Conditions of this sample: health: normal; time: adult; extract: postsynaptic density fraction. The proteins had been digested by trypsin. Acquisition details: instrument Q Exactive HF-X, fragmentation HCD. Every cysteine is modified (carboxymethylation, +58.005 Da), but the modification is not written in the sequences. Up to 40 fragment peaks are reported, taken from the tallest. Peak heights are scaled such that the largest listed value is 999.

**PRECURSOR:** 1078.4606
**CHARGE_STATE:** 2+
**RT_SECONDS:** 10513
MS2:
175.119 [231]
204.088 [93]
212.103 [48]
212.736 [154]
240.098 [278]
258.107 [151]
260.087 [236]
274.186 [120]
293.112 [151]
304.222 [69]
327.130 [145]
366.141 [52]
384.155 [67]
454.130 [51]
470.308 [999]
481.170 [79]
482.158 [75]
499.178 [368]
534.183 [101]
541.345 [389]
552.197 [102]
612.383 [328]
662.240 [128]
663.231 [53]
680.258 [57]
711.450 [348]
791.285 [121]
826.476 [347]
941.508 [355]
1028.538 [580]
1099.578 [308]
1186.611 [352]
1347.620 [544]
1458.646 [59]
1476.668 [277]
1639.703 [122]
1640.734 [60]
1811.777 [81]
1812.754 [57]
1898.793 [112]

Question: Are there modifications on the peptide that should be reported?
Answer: Yes, it carries deamidation on N12.

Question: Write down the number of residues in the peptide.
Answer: 20 amino acid residues.

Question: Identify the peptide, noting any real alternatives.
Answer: EQSGDYECSASN(+0.98)DVAAPVVR, probability 99%

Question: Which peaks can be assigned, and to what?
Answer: 175.119 y1 | 240.098 b2-H2O | 258.107 b2 | 260.087 SGD internal | 274.186 y2 | 293.112 YE internal | 327.130 b3-H2O | 384.155 b4-H2O | 454.130 YEC internal | 470.308 y4 | 499.178 b5-H2O | 541.345 y5 | 612.383 y6 | 662.240 b6-H2O | 663.231 b6-NH3 | 680.258 b6 | 711.450 y7 | 791.285 b7-H2O | 826.476 y8 | 941.508 y9 | 1028.538 y10 | 1099.578 y11 | 1186.611 y12 | 1347.620 y13 | 1458.646 y14-H2O | 1476.668 y14 | 1639.703 y15 | 1811.777 y17 | 1898.793 y18

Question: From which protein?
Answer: Neurotrimin (NTM, A0A8I3X5W0, Callithrix jacchus), residues 245 to 264.

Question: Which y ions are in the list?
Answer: y1, y2, y4, y5, y6, y7, y8, y9, y10, y11, y12, y13, y14, y15, y17 and y18.

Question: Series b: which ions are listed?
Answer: b2 and b6.

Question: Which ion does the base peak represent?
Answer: That's y4 at m/z 470.308, in other words the last 4 residues (PVVR), charge 1+.